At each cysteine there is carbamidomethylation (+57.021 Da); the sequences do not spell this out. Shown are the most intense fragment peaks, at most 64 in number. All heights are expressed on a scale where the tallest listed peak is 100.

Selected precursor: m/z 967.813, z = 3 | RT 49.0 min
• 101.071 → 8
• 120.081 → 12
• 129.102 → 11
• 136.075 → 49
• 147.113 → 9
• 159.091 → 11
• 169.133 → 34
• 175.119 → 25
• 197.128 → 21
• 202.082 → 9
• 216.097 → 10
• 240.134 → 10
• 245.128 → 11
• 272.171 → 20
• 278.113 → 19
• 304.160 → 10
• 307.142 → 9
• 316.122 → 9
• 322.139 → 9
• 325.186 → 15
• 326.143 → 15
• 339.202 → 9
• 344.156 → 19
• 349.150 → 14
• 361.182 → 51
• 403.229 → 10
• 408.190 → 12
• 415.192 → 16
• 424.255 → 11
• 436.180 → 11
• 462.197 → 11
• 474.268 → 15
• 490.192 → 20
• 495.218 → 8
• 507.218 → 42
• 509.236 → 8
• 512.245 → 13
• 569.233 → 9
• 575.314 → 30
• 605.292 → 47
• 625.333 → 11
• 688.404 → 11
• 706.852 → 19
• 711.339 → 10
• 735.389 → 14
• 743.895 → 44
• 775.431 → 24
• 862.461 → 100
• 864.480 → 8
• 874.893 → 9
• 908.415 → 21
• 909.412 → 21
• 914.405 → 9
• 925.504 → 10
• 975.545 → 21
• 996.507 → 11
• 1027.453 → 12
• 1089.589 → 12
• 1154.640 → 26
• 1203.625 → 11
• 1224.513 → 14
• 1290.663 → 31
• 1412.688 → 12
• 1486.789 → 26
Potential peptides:
  SAYNAPFYTTNGGAPVSNNISSLTIGER: very likely
Mods: none
Theoretical neutral mass: 2900.3941 Da
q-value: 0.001
Order not fixed by the main ion series: S1-Y3, P6-Y8, T9-A14, P15-V16
Assignments: {"175.119": "y1 +R", "304.160": "y2 +E", "361.182": "y3 +G", "474.268": "y4 +I", "575.314": "y5 +T", "688.404": "y6 +L", "775.431": "y7 +S", "862.461": "y8 +S", "975.545": "y9 +I", "1089.589": "y10 +N", "1203.625": "y11 +N", "1290.663": "y12 +S", "1486.789": "y14 +PV", "743.895": "y14++", "322.139": "b3 +SAY", "436.180": "b4 +N", "507.218": "b5 +A", "914.405": "b8 +PFY", "344.156": "y3-NH3", "735.389": "y14-NH3++", "490.192": "b5-NH3", "408.190": "a4", "169.133": "PV-CO internal", "197.128": "PV internal", "202.082": "SN internal", "216.097": "TN internal", "245.128": "PF internal", "278.113": "YN internal", "325.186": "GAPV internal", "349.150": "AYN internal", "415.192": "VSNN internal", "509.236": "PFYT internal", "512.245": "PVSNN internal", "625.333": "PVSNNI internal", "120.081": "immonium F", "136.075": "immonium Y"}

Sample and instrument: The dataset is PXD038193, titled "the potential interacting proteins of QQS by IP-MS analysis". The sample derives from Arabidopsis thaliana. Conditions of this sample: material: anthers; time: flower stage 12-15; genotype: QQS overexpression (35S:QQS-Flag); extract: anti-FLAG immunoprecipitation. enzyme=trypsin. Setup: LTQ, HCD.